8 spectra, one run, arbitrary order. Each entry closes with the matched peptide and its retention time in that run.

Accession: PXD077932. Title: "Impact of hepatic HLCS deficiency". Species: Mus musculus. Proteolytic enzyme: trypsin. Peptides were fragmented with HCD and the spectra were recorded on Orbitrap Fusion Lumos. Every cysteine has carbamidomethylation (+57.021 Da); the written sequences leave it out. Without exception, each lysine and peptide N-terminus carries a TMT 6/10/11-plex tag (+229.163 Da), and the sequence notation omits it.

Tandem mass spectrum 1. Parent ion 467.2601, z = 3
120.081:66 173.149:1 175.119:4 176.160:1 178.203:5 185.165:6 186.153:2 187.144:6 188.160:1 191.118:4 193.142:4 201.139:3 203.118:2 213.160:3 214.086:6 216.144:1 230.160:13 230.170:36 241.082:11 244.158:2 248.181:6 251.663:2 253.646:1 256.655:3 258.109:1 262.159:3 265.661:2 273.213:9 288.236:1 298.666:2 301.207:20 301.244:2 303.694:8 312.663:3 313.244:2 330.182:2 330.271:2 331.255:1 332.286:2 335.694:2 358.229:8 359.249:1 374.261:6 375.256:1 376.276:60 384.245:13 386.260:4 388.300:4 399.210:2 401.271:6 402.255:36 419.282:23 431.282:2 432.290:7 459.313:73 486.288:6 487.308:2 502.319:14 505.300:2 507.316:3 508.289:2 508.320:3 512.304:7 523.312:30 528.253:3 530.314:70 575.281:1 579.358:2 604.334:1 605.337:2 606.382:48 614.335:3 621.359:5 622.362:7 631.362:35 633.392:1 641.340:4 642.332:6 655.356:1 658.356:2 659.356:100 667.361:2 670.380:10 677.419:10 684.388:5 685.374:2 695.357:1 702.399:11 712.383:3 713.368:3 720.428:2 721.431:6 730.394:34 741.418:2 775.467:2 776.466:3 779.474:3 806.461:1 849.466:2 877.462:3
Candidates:
  ATQEAFM(+15.99)K (confidence 99%)
Peak labels: 120.081 immonium F, 230.160 y2-CH4SO²⁺, 230.170 tag ion, 253.646 y2-NH3²⁺, 258.109 internal QE, 262.159 y2²⁺, 273.213 a1, 301.207 b1, 303.694 y3-CH4SO²⁺, 335.694 y3²⁺, 359.249 y1-NH3, 374.261 a2, 376.276 y1, 384.245 b2-H2O, 402.255 b2, 459.313 y2-CH4SO, 502.319 a3, 505.300 y2-H2O, 512.304 b3-H2O, 523.312 y2, 530.314 b3, 606.382 y3-CH4SO, 631.362 a4, 641.340 b4-H2O, 642.332 b4-NH3, 659.356 b4, 670.380 y3, 677.419 y4-CH4SO, 702.399 a5, 712.383 b5-H2O, 713.368 b5-NH3, 730.394 b5, 741.418 y4, 806.461 y5-CH4SO, 849.466 a6, 877.462 b6
Elution time: 37.5 minutes

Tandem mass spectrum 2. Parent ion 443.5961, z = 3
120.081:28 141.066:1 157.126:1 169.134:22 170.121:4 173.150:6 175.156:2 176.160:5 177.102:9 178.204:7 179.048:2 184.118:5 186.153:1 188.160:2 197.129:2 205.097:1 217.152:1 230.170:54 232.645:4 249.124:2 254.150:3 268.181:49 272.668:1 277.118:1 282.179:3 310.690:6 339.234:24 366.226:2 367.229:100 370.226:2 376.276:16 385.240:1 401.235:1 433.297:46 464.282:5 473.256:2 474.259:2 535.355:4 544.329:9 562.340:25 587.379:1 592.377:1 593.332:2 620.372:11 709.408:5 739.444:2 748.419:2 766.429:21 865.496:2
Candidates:
  HPVGFEGK (confidence 99%)
Peak labels: 120.081 immonium F, 169.134 internal PV-CO, 177.102 internal GF-CO, 184.118 b1²⁺, 197.129 internal PV, 205.097 internal GF, 217.152 y2²⁺, 230.170 tag ion, 232.645 b2²⁺, 249.124 internal FE-CO, 254.150 internal PVG, 272.668 y3-H2O²⁺, 277.118 internal FE, 282.179 b3²⁺, 310.690 b4²⁺, 339.234 a1, 367.229 b1, 376.276 y1, 433.297 y2, 464.282 b2, 535.355 a3, 544.329 y3-H2O, 562.340 y3, 592.377 a4, 620.372 b4, 709.408 y4, 748.419 y5-H2O, 766.429 y5, 865.496 y6
Elution time: 32.7 minutes

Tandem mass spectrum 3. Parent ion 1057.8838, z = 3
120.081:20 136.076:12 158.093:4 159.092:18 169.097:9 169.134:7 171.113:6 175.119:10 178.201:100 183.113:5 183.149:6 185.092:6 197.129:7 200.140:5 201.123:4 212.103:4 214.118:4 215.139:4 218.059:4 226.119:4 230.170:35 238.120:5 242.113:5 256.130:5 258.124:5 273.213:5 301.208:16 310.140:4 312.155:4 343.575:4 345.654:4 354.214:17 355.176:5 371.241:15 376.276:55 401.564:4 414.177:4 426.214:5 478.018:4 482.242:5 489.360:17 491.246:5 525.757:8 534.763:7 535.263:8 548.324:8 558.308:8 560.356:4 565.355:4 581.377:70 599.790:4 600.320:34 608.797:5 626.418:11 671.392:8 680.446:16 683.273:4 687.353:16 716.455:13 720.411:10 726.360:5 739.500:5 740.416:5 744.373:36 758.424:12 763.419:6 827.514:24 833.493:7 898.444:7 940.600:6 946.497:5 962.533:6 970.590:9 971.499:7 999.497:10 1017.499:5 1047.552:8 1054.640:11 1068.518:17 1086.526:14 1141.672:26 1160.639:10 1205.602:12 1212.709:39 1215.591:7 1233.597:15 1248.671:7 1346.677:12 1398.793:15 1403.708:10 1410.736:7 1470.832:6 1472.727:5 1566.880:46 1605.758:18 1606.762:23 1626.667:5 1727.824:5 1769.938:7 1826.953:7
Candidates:
  APSDSGPGTSFLGSDPAWASNLFVPLPVR (confidence 99%)
Peak labels: 120.081 immonium F, 158.093 y1-NH3, 159.092 immonium W, 169.097 internal PA, 169.134 internal VP-CO, 171.113 internal LG, 175.119 y1, 185.092 internal PS, 197.129 internal VP, 212.103 internal GPG, 230.170 tag ion, 238.120 internal PGT-H2O, 242.113 internal SGP, 256.130 internal PGT, 258.124 internal AW, 273.213 a1, 301.208 b1, 354.214 y3-NH3, 355.176 internal PAW, 371.241 y3, 426.214 internal PAWA, 581.377 y5, 600.320 b4, 680.446 y6, 687.353 b5, 726.360 b6-H2O, 744.373 b6, 827.514 y7, 898.444 b8, 940.600 y8, 971.499 a9, 999.497 b9, 1054.640 y9, 1068.518 b10-H2O, 1086.526 b10, 1141.672 y10, 1205.602 a11, 1212.709 y11, 1215.591 b11-H2O, 1233.597 b11, 1346.677 b12, 1398.793 y12, 1403.708 b13, 1472.727 b14-H2O, 1566.880 y14, 1605.758 b15, 1606.762 b15 13C
Elution time: 78.3 minutes

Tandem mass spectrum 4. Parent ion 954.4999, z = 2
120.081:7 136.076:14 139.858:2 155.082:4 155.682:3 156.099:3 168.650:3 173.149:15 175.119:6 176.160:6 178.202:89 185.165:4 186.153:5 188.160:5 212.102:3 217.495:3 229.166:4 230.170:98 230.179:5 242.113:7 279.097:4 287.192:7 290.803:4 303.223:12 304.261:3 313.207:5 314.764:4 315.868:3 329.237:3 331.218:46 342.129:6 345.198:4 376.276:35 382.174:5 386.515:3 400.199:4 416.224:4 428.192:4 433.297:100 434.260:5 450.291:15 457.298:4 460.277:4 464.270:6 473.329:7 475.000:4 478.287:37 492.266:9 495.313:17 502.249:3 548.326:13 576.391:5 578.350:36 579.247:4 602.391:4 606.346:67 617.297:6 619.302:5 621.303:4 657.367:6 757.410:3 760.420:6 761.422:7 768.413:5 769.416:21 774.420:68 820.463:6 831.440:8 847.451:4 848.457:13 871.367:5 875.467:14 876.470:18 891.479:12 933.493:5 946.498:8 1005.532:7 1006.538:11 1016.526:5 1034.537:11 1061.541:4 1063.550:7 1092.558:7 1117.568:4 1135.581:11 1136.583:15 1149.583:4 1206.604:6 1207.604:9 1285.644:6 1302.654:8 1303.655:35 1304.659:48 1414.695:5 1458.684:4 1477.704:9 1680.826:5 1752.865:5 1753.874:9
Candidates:
  TFQPGSWTPEDGK (confidence 99%)
Peak labels: 120.081 immonium F, 230.170 tag ion, 242.113 internal PGS, 303.223 a1, 331.218 b1, 342.129 internal PED, 376.276 y1, 428.192 internal PGSW, 433.297 y2, 450.291 a2, 460.277 b2-H2O, 478.287 b2, 548.326 y3, 578.350 a3, 606.346 b3, 760.420 b5, 774.420 y5, 847.451 b6, 875.467 y6, 1061.541 y7, 1302.654 y10, 1458.684 b11-NH3
Elution time: 57.7 minutes

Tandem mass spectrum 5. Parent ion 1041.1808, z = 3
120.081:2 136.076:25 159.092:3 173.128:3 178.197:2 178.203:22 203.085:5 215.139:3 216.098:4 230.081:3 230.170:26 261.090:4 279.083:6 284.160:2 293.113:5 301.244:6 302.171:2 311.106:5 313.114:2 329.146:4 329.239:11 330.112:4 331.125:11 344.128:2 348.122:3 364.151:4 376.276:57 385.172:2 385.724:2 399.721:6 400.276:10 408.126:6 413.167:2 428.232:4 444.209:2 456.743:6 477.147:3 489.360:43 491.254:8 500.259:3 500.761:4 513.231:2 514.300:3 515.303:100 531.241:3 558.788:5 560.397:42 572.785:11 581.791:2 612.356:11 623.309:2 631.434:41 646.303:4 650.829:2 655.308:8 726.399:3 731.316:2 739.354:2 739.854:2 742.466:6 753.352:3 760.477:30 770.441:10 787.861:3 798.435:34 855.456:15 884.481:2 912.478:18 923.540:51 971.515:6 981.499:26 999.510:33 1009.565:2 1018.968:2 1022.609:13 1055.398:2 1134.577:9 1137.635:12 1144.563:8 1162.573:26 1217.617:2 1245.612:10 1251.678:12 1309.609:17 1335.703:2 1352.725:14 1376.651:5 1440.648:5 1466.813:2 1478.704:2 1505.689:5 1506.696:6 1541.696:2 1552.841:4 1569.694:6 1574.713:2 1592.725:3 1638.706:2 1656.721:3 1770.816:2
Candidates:
  VADPWGGSYM(+15.99)MESLTNDVYEAALK (confidence 99%)
Peak labels: 136.076 immonium Y, 159.092 immonium W, 215.139 internal LT, 216.098 internal TN, 230.170 tag ion, 261.090 internal ME, 279.083 internal M(+15.99)M, 284.160 internal SLT-H2O, 293.113 internal YE, 301.244 a1, 302.171 internal SLT, 311.106 internal YM(+15.99), 313.114 internal TND-H2O, 329.146 internal NDV, 329.239 b1, 330.112 internal MES-H2O, 331.125 internal TND, 348.122 internal MES, 364.151 internal YEA, 376.276 y1, 400.276 b2, 408.126 internal M(+15.99)ME, 444.209 internal LTND, 489.360 y2, 515.303 b3, 560.397 y3, 612.356 b4, 631.434 y4, 742.466 y5-H2O, 760.477 y5, 770.441 a5, 798.435 b5, 855.456 b6, 884.481 a7, 912.478 b7, 923.540 y6, 971.515 a8, 981.499 b8-H2O, 999.510 b8, 1022.609 y7, 1134.577 a9, 1137.635 y8, 1144.563 b9-H2O, 1162.573 b9, 1245.612 b10-CH4SO, 1251.678 y9, 1309.609 b10, 1335.703 y10-NH3, 1352.725 y10, 1376.651 b11-CH4SO, 1440.648 b11, 1505.689 b12-CH4SO, 1506.696 b12-CH4SO 13C, 1541.696 a12, 1552.841 y12, 1569.694 b12, 1592.725 b13-CH4SO, 1638.706 b13-H2O, 1656.721 b13
Elution time: 76.4 minutes

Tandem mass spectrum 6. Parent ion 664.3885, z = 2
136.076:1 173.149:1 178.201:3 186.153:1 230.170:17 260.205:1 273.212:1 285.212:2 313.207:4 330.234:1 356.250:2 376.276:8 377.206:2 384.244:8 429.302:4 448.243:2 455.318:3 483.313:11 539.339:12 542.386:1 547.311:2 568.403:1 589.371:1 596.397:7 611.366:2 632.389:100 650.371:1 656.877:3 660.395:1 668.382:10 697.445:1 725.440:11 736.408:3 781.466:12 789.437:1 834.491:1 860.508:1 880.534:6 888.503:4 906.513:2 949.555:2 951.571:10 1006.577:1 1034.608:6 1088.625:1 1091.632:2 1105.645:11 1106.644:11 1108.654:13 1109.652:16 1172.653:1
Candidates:
  M(+15.99)AVIEYK (confidence 99%)
Peak labels: 136.076 immonium Y, 230.170 tag ion, 376.276 y1, 377.206 b1, 384.244 b2-CH4SO, 448.243 b2, 483.313 b3-CH4SO, 539.339 y2, 547.311 b3, 596.397 b4-CH4SO, 632.389 p-CH4SO²⁺, 650.371 y3-H2O, 660.395 b4, 668.382 y3, 725.440 b5-CH4SO, 781.466 y4, 789.437 b5, 880.534 y5, 888.503 b6-CH4SO, 951.571 y6
Elution time: 44.6 minutes

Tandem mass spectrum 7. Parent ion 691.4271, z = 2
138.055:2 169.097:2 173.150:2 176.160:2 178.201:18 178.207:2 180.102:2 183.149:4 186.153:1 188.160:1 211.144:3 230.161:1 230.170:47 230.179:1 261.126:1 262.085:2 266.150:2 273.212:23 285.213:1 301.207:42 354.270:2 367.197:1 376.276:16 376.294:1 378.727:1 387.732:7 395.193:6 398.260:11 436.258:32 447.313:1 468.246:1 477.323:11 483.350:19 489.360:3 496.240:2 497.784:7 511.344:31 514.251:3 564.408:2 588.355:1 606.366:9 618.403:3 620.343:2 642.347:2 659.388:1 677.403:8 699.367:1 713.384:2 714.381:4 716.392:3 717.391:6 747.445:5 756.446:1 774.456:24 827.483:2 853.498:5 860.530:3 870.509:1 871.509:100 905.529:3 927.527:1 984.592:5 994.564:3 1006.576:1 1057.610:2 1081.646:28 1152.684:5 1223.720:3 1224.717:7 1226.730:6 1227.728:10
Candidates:
  APLPPAETK (confidence 99%)
Peak labels: 169.097 internal PA, 183.149 internal PL-CO, 211.144 internal PL, 230.170 tag ion, 266.150 internal PPA, 273.212 a1, 301.207 b1, 376.276 y1, 378.727 y5-H2O²⁺, 387.732 y5²⁺, 395.193 internal PPAE, 398.260 b2, 436.258 y6²⁺, 477.323 y2, 483.350 a3, 496.240 internal PPAET, 511.344 b3, 588.355 y3-H2O, 606.366 y3, 659.388 y4-H2O, 677.403 y4, 756.446 y5-H2O, 774.456 y5, 853.498 y6-H2O, 871.509 y6, 905.529 b7, 984.592 y7, 1006.576 b8, 1081.646 y8
Elution time: 40.2 minutes

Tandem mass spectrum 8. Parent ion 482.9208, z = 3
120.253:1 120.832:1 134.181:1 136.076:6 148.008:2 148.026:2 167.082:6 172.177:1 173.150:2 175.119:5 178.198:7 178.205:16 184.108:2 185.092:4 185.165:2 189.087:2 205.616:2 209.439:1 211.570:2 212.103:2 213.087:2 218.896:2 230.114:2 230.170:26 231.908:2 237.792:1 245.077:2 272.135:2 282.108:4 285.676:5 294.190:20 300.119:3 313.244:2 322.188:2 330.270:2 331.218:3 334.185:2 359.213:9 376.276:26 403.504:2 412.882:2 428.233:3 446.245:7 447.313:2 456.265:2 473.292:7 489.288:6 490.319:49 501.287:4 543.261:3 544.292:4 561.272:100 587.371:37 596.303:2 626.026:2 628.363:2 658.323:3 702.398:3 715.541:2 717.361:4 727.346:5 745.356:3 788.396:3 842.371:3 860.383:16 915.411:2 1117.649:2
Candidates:
  ESDPSDPNK (confidence 99%)
Peak labels: 167.082 internal PS-H2O, 184.108 internal PN-CO, 185.092 internal PS, 212.103 internal PN, 213.087 internal DP, 230.170 tag ion, 282.108 internal SDP-H2O, 285.676 y3-NH3²⁺, 294.190 y3²⁺, 300.119 internal SDP, 331.218 a1, 359.213 b1, 376.276 y1, 428.233 b2-H2O, 446.245 b2, 473.292 y2-NH3, 490.319 y2, 543.261 b3-H2O, 561.272 b3, 587.371 y3, 658.323 b4, 702.398 y4, 717.361 a5, 727.346 b5-H2O, 745.356 b5, 842.371 b6-H2O, 860.383 b6
Elution time: 22.0 minutes